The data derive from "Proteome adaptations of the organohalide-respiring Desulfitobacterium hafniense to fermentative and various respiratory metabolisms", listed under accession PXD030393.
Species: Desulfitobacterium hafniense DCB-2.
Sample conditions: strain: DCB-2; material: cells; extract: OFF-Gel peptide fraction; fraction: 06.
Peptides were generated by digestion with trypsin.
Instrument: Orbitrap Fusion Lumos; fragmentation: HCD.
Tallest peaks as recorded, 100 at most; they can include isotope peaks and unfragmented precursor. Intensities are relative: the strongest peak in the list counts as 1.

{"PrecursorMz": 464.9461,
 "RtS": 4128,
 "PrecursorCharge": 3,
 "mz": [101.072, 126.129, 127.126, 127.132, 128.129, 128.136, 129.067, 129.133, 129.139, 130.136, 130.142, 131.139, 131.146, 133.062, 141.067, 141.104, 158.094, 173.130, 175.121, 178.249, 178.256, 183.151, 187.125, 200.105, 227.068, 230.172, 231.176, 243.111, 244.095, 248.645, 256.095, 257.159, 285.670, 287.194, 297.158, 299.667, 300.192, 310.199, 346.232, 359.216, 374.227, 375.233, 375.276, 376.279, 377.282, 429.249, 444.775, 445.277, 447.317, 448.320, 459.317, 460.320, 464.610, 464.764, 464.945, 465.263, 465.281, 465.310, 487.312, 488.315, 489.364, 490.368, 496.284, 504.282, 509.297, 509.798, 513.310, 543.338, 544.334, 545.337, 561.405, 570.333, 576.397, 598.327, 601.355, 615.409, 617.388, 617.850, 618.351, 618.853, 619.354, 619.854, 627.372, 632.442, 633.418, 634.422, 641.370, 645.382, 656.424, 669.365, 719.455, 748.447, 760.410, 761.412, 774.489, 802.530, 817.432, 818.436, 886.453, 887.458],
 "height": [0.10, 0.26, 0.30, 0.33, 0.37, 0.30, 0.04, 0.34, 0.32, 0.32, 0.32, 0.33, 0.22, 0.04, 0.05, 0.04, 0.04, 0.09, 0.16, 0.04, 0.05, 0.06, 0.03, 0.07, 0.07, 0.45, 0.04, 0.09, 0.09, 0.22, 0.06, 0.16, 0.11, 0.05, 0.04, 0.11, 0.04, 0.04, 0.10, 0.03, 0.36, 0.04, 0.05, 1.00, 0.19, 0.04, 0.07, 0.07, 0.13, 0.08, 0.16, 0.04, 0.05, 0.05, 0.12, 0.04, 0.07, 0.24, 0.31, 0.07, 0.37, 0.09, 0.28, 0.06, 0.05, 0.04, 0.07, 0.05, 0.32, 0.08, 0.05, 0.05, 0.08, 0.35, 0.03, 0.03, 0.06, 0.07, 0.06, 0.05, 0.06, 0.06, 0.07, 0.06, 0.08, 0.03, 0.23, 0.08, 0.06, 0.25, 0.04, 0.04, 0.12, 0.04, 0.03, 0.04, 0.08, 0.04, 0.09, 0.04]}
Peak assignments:
376.279 y1
489.364 y2
576.397 y3
633.418 y4
748.447 y5
287.194 b1
374.227 b2
487.312 b3
544.334 b4
645.382 b5
760.410 b6
817.432 b7
615.409 y4-H2O
627.372 b5-H2O
886.453 b8-H2O
346.232 a2
459.317 a3
617.388 a5
464.945 precursor^3+
230.172 whole tag
126.129 reporter
127.126 reporter
127.132 reporter
128.129 reporter
128.136 reporter
129.133 reporter
129.139 reporter
130.136 reporter
130.142 reporter
131.139 reporter
131.146 reporter
231.176 whole tag isotope
375.233 b2 isotope
377.282 y1 isotope
460.320 a3 isotope
465.281 precursor^3+ isotope
488.315 b3 isotope
490.368 y2 isotope
545.337 b4 isotope
634.422 y4 isotope
761.412 b6 isotope
818.436 b7 isotope
887.458 b8-H2O isotope
Peptide call: (+229.16)-GSIGTDGSLK(+229.16)
Conf.: near certain
Modified residues: a TMT 6/10/11-plex tag on the N-terminus and a TMT 6/10/11-plex tag on K10
Formula: C54[13C]8H107N13[15N]2O20
Precursor error: +10.0 ppm
Cleavages seen: 9 of 9
From protein: Glycoside hydrolase family 18 (Dhaf_4489, B8FWJ2)
Residues: 382-391
Observed mass: 1391.816 Da
Order taken from the database: none